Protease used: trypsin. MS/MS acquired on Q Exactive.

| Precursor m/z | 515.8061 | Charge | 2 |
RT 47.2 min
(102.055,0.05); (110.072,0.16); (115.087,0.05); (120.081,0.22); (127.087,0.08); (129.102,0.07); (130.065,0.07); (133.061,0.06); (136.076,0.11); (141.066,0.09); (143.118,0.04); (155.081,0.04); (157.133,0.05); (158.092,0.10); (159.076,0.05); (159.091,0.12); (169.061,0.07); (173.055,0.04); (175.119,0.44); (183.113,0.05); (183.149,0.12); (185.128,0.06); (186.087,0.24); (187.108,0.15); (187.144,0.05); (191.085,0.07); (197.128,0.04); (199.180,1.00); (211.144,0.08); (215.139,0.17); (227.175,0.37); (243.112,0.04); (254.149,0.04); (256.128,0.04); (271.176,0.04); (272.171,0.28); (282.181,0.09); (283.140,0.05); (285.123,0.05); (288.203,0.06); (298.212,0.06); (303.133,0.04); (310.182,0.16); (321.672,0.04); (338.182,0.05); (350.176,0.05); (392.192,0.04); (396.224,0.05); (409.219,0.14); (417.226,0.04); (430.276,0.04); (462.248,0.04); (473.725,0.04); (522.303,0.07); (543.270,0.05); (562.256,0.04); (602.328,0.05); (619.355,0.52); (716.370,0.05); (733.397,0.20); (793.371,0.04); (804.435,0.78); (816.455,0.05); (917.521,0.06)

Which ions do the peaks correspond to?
{"y1": 175.119, "y2": 338.182, "y3": 409.219, "y4": 522.303, "y5": 619.355, "y5++": 310.182, "y6": 733.397, "y7": 804.435, "y8": 917.521, "b2": 227.175, "b3": 298.212, "y1-NH3": 158.092, "y3-NH3": 392.192, "y5-NH3": 602.328, "y6-NH3": 716.370, "a2": 199.180, "internal-IA-CO": 157.133, "internal-PL-CO": 183.149, "internal-IA": 185.128, "internal-AN": 186.087, "internal-PL": 211.144, "internal-PLA": 282.181, "internal-ANP": 283.140, "internal-IANP": 396.224, "imm. Y": 136.076}

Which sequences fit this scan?
LIANPLAYR
How sure: 99%

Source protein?
ATP phosphoribosyltransferase (hisG, Q31Q54), residues 185 to 193.

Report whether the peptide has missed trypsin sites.
Zero.